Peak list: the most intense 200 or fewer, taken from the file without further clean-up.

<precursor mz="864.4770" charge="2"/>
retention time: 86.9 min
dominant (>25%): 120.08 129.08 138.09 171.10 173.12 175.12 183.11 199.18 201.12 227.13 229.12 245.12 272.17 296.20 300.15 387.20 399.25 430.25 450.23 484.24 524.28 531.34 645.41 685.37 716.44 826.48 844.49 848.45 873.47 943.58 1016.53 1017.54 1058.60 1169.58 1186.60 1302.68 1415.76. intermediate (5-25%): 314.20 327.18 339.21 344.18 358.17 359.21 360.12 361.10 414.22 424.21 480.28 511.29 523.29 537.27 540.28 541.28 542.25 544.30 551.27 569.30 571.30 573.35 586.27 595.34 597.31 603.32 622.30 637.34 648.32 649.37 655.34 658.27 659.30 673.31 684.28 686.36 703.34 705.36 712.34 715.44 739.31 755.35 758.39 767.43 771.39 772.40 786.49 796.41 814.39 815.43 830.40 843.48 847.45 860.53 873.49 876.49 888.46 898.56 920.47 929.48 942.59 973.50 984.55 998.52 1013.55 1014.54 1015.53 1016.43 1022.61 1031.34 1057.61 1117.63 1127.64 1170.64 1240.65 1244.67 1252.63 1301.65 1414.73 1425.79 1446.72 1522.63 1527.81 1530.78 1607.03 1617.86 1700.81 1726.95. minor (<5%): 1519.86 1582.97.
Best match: ISLIDEDVQAITALAR
Est. probability: 90%
Formula: C75H130N20O26
Calculated mass: 1726.9465 Da
Mass error: -4.1 ppm
Explained intensity: 12%
Backbone bonds with an ion: 7 of 15
Observed mass: 1726.939 Da
Stretches of unproven order: I1-S2, D5-E6, V8-Q9, A10-I11, T12-A15
Marked peaks: 175.12 y1+, 296.20 b3-H2O+, 183.11 b2-H2O+, 201.12 b2+, 531.34 y5+, 826.48 y8-NH3+, 715.44 y7+, 1301.65 y12+, 942.59 y9+, 1057.61 y10+

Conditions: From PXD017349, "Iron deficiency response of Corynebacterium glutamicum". The material is from Corynebacterium glutamicum ATCC 13032. Enzyme: trypsin. Source instrument: TripleTOF 6600.